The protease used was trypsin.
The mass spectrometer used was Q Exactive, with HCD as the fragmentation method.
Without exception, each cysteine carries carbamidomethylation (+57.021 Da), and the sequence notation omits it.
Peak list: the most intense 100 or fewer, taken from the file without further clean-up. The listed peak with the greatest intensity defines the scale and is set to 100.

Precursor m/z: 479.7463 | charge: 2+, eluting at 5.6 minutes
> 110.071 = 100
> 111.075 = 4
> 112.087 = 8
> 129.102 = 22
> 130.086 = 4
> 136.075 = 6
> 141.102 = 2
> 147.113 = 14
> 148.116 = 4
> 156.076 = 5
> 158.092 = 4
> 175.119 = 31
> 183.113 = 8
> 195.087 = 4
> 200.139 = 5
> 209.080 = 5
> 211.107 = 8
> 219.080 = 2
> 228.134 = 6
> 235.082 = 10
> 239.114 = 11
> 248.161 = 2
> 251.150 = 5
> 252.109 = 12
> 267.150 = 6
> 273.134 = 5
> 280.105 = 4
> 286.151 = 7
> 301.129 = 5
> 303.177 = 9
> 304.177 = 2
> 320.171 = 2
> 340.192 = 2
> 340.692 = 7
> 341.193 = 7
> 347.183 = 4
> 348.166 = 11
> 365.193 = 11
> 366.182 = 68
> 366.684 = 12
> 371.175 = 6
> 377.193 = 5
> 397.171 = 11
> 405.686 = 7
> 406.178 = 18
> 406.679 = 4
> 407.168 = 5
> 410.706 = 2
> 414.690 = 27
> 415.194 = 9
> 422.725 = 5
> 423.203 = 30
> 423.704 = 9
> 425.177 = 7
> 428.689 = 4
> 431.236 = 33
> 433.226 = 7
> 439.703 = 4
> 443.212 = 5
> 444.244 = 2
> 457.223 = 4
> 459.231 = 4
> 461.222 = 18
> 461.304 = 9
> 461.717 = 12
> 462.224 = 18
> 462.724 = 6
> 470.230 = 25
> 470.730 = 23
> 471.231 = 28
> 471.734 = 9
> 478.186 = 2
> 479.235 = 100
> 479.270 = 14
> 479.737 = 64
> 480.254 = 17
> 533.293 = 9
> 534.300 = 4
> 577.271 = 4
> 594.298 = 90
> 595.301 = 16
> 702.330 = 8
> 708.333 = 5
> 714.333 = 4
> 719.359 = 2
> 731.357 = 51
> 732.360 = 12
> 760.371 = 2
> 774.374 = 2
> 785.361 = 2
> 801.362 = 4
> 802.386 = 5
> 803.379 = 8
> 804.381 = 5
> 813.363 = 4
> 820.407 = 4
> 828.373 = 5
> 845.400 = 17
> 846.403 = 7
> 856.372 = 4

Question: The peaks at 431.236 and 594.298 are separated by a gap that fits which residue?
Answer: The gap is 163.062, which matches tyrosine (Y), residue mass 163.063.

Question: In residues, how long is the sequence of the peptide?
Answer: 7 amino acid residues.

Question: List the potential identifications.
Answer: INHYQQR
Estimated probability: 99%

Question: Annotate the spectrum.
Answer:
  110.071 immonium H
  594.298 y4
  366.182 y5++
  731.357 y5
  431.236 y3
  175.119 y1
  423.203 y6++
  471.231 parent-NH3++
  414.690 y6-NH3++
  845.400 y6
  595.301 y4 iso1
  732.360 y5 iso1
  252.109 internal NH
  366.684 y5++ iso1
  365.193 b3
  348.166 b3-NH3
  423.704 y6++ iso1
  471.734 parent-NH3++ iso1
  415.194 y6-NH3++ iso1
  303.177 y2
  112.087 immonium R-NH3
  211.107 b2-NH3
  286.151 y2-NH3
  846.403 y6 iso1
  136.075 immonium Y
  228.134 b2
  273.134 internal HY-CO
  301.129 internal HY
  828.373 y6-NH3
  200.139 a2
  714.333 y5-NH3
  347.183 b3-H2O
  577.271 y4-NH3
  111.075 immonium H iso1
  158.092 y1-NH3

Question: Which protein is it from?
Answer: Disheveled-associated activator of morphogenesis 1 (DAAM1, Q9Y4D1), residues 767 to 773.

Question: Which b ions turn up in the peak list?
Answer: b2 and b3.

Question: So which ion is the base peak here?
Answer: m/z 110.071 corresponds to immonium H, i.e. the immonium ion of histidine.

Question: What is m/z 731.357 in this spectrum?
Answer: m/z 731.357: y5, the last 5 residues (HYQQR), charge 1+.